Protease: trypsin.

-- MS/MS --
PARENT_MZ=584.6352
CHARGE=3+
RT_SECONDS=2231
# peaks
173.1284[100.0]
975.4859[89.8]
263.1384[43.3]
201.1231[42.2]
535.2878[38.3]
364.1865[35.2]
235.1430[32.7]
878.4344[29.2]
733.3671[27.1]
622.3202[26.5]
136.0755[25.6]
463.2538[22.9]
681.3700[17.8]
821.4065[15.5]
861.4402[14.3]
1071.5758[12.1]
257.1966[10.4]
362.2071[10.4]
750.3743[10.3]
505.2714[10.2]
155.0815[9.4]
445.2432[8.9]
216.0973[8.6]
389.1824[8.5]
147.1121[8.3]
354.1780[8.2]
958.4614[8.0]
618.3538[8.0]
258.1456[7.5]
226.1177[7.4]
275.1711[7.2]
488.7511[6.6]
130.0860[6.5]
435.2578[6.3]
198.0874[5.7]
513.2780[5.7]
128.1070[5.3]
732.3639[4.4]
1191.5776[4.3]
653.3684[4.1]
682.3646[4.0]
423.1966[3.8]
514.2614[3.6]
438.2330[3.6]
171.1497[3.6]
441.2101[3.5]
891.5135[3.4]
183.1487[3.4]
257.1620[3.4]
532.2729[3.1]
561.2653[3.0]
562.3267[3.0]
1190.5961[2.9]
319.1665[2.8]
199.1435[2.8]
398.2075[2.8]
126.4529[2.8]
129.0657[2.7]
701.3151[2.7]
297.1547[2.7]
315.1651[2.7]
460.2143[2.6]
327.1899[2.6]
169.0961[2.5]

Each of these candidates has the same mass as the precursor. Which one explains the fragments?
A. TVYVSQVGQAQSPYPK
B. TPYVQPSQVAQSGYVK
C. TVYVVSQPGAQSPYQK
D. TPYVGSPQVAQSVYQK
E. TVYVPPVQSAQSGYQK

C, which is TVYVVSQPGAQSPYQK. For the b and y ions, the match counts are 5 for A, 2 for B, 13 for C, 3 for D and 6 for E.

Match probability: 99%
Matched peaks: 129.07 [internal-GA], 130.09 [y1-NH3], 136.08 [Y immonium], 147.11 [y1], 155.08 [internal-PG], 171.15 [internal-VV-CO], 173.13 [a2], 198.09 [internal-SQ-H2O], 199.14 [internal-VV], 201.12 [b2], 216.10 [internal-SQ], 226.12 [internal-QP], 235.14 [internal-VY-CO], 257.16 [y2-H2O], 258.15 [y2-NH3], 263.14 [internal-VY], 275.17 [y2], 297.15 [internal-VSQ-H2O], 315.17 [internal-VSQ], 354.18 [internal-QPGA], 362.21 [internal-VYV], 364.19 [b3], 389.18 [internal-PYQ], 435.26 [a4], 438.23 [y3], 441.21 [internal-PGAQS], 445.24 [b4-H2O], 463.25 [b4], 535.29 [y4], 562.33 [b5], 622.32 [y5], 732.36 [y6-H2O], 750.37 [y6], 821.41 [y7], 878.43 [y8], 958.46 [y9-NH3], 975.49 [y9]